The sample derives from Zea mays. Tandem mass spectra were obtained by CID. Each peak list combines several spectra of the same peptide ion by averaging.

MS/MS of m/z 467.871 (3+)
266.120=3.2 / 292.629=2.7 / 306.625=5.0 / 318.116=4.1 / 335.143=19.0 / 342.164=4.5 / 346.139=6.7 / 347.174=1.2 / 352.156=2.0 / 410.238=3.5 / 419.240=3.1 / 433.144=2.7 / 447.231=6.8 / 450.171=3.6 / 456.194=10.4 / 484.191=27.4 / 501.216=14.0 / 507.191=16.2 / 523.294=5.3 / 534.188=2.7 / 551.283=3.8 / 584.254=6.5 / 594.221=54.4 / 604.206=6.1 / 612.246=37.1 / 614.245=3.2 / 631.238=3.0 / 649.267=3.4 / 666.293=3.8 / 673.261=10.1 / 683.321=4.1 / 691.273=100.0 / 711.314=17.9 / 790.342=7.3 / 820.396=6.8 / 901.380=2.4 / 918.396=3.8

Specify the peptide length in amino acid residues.
12 amino acid residues.

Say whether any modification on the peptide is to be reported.
Yes, it has carbamidomethylation on C1 and carbamidomethylation on C11.

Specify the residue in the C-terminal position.
R = arginine.

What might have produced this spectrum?
C[Carbamidomethyl]SVHQVPSGDC[Carbamidomethyl]R
Confidence in the match: high

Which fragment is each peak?
y_2	335.143
y_3	450.171
y_4	507.191
y_5	594.221
y_6	691.273
y_6++	346.139
y_7	790.342
y_8	918.396
b_4	484.191
b_5	612.246
b_5++	306.625
b_6	711.314
b_11++	614.245
y_2-NH3	318.116
y_3-NH3	433.144
y_6-H2O	673.261
a_4	456.194
a_5	584.254
a_6	683.321
int(HQ)	266.120

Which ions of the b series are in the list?
b4, b5, b6 and b11.

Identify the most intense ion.
Ion: y_6. m/z: 691.273. Corresponds to the last 6 residues (PSGDCR), charge 1+.

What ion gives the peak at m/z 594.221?
m/z 594.221 is assigned as y_5, that is, the last 5 residues (SGDCR), charge 1+.

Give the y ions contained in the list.
y2, y3, y4, y5, y6, y7 and y8.